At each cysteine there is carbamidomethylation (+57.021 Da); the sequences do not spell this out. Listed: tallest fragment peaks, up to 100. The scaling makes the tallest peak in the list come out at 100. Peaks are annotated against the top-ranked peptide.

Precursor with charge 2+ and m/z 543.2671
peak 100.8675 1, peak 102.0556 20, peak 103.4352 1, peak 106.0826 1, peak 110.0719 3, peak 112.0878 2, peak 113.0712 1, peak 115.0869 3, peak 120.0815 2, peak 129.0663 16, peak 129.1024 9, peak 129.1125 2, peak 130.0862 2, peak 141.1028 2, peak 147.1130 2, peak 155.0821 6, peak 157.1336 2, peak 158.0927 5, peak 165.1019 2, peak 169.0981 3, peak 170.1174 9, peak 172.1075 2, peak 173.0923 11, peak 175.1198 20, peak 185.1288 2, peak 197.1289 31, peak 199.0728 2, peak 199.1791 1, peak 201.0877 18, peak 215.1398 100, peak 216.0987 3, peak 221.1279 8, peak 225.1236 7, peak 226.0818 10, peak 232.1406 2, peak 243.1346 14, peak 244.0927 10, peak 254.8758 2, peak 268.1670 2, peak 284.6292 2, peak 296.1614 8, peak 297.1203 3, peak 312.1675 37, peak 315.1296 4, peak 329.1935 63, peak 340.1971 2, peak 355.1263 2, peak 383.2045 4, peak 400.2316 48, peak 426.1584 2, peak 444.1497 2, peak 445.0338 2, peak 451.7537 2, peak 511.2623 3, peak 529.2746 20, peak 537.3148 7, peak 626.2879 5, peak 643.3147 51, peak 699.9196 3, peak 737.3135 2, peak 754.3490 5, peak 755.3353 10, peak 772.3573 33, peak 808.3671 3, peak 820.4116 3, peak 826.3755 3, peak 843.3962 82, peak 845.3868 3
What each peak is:
a1	102.0556
Imm-R-NH3	112.0878
Imm-R	129.1125
internal AP-CO	141.1028
internal PG	155.0821
internal IA-CO	157.1336
y1-NH3	158.0927
internal AP	169.0981
internal AE-CO	173.0923
y1	175.1198
internal IA	185.1288
internal AE	201.0877
a2	215.1398
internal EN-CO	216.0987
b2-H2O	225.1236
internal EN-H2O	226.0818
y2	232.1406
b2	243.1346
internal EN	244.0927
b3-H2O	296.1614
internal AEN-H2O	297.1203
y3-NH3	312.1675
internal AEN	315.1296
y3	329.1935
y4-NH3	383.2045
y4	400.2316
y5-H2O	511.2623
y5	529.2746
y6-NH3	626.2879
y6	643.3147
y7-H2O	754.3490
y7-NH3	755.3353
y7	772.3573
y8-NH3	826.3755
y8	843.3962
Best candidate: EIAENEAPGR
P(correct): 0.99
Next best: none
Elemental formula: C44H72N14O18; Monoisotopic mass: 1084.5149 Da; Error: +4.4 ppm; Explained intensity: 82%; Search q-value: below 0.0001; Protein match: TIGR00255 family protein (HMPREF9195_01108, A0AA87TF29); Precursor neutral mass: 1084.520 Da

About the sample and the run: Conditions of this sample: material: cell pellet. Digest: trypsin. Measurements were performed with Q Exactive as the instrument.